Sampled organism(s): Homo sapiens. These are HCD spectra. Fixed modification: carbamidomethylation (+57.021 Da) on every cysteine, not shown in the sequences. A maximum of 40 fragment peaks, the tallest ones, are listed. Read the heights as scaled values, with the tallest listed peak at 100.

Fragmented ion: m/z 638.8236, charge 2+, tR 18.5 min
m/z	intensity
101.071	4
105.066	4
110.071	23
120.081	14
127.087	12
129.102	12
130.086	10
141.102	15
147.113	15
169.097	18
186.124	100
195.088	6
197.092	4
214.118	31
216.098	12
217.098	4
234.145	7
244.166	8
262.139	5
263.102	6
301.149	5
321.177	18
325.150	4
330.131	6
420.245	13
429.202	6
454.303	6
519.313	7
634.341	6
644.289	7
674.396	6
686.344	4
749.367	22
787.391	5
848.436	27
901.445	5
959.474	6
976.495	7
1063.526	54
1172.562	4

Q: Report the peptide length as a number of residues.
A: 12 residues in total.

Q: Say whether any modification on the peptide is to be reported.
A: Negative.

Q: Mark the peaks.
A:
y1: 147.113
y2: 234.145
y3: 321.177
y4: 420.245
y5: 519.313
y6: 634.341
y7: 749.367
y8: 848.436
y9: 976.495
y10: 1063.526
b2: 214.118
b3: 301.149
y1-H2O: 129.102
y1-NH3: 130.086
y9-NH3: 959.474
b2-NH3: 197.092
a2: 186.124
SQ internal: 216.098
VDD internal: 330.131
imm(Q): 101.071

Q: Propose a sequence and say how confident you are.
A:
1. NVSQVDDVVSSK, secure, 99%

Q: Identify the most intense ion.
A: The ion a2 accounts for m/z 186.124: the first 2 residues (NV), charge 1+, minus CO.

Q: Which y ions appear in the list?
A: y1, y2, y3, y4, y5, y6, y7, y8, y9 and y10.

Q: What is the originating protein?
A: Protein ELYS (AHCTF1, Q8WYP5), residues 1727 to 1738.

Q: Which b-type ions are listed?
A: b2 and b3.